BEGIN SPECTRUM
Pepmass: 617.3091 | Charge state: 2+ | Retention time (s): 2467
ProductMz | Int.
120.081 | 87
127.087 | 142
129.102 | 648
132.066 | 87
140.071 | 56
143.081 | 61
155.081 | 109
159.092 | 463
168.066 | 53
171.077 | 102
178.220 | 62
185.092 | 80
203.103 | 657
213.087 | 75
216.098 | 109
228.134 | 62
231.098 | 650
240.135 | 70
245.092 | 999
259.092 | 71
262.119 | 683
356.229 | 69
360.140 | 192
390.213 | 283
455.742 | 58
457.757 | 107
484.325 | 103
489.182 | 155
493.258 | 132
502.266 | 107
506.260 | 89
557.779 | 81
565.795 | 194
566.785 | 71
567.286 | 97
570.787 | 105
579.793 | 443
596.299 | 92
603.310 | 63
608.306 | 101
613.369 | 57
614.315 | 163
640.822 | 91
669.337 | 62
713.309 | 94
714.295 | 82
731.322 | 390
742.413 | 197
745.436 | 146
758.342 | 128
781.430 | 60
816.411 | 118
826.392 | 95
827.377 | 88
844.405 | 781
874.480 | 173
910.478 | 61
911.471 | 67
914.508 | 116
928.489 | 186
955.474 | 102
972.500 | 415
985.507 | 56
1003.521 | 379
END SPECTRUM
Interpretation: TEEEKNIKWG (0.99)
PTMs: none; Formula: C54H84N14O19; Monoisotopic mass: 1232.6037 Da; Share of listed intensity explained: 63%; Backbone bonds with an ion: 8 of 9; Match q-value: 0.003; Precursor neutral mass: 1232.604 Da; Residues whose order the peaks leave open: K5-N6
Fragment assignments: {"b7+": 844.41, "y2+": 262.12, "a2+": 203.10, "b2+": 231.10, "imm W": 159.09, "b9++": 579.79, "b8+": 972.50, "b6+": 731.32, "y8+": 1003.52, "y3+": 390.21, "b3+": 360.14, "y7+": 874.48, "b4+": 489.18, "y6+": 745.44, "y8-H2O++": 493.26, "a7+": 816.41, "y8++": 502.27, "b9-H2O++": 570.79, "int. KNIK": 484.33, "b8-NH3+": 955.47, "parent-H2O++": 608.31, "y9++ M+1": 567.29, "b7-H2O+": 826.39, "b6-H2O+": 713.31, "b7-NH3+": 827.38, "b6-NH3+": 714.30, "y9-H2O++": 557.78, "b2-H2O+": 213.09, "int. EE": 259.09, "y9++": 566.79, "int. KNI": 356.23, "int. NI": 228.13, "y8-H2O+": 985.51}

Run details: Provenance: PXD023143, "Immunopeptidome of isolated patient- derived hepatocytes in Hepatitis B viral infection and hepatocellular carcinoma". The sample was prepared from Homo sapiens. HLA-I immunoprecipitation from isolated hepatocytes; peptides eluted with 0.15% TFA, 10 kDa filtered, C18/HLB desalted; nanoLC (50 cm C18, 2 h gradient) on Orbitrap Fusion Lumos, positive mode, DDA with HCD fragmentation. Sample details: extract: HLA-I bound peptides (immunoprecipitation). Undigested sample; no protease applied. Fragment spectra were generated by HCD and measured on Orbitrap Fusion Lumos.